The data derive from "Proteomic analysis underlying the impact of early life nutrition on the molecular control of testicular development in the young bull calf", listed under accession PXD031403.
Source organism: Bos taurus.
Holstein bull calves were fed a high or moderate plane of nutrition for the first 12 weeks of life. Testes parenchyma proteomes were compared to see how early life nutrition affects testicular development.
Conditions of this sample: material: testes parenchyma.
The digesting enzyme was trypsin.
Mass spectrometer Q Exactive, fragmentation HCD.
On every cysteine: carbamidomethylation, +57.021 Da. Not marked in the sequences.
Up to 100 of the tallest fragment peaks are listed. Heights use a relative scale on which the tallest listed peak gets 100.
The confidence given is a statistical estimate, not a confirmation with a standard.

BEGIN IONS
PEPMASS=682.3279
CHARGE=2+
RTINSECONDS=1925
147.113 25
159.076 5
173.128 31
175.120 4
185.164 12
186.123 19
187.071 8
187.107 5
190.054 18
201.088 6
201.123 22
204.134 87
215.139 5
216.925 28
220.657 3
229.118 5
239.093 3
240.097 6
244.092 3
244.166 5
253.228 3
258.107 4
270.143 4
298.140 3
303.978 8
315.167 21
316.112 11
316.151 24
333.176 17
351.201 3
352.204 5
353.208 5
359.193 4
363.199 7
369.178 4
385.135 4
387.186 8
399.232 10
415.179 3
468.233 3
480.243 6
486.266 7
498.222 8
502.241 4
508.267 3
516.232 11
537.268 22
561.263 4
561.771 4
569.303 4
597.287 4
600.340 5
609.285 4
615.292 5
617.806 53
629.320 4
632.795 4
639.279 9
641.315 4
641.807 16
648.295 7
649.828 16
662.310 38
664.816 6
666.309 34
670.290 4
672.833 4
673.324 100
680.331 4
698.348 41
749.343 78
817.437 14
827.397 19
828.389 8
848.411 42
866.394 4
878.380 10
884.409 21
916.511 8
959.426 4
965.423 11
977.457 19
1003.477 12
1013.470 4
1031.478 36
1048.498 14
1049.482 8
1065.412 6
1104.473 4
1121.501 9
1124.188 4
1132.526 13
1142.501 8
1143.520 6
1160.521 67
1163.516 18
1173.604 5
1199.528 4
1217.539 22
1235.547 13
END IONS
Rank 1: ELRSPDEGFEGK (0.99)
PTMs: none; Theoretical neutral mass: 1362.6416 Da; Neutral mass: 1362.641 Da; Order not shown by the fragments: P5-D6
Peak identities: 147.113 (y1 +K), 204.134 (y2 +G), 333.176 (y3 +E), 480.243 (y4 +F), 537.268 (y5 +G), 666.309 (y6 +E), 878.380 (y8 +PD), 965.423 (y9 +S), 561.263 (y10^2+ +R), 617.806 (y11^2+ +L), 399.232 (b3 +ELR), 486.266 (b4 +S), 698.348 (b6 +PD), 827.397 (b7 +E), 884.409 (b8 +G), 1031.478 (b9 +F), 1160.521 (b10 +E), 1217.539 (b11 +G), 186.123 (y2-H2O), 187.107 (y2-NH3), 315.167 (y3-H2O), 316.151 (y3-NH3), 648.295 (y6-H2O), 680.331 (b6-H2O), 866.394 (b8-H2O), 1013.470 (b9-H2O), 1142.501 (b10-H2O), 1199.528 (b11-H2O), 215.139 (a2), 1003.477 (a9), 1132.526 (a10), 673.324 (precursor-H2O^2+), 159.076 (int(EG-CO)), 187.071 (int(EG)), 561.771 (y10^2+ isotope)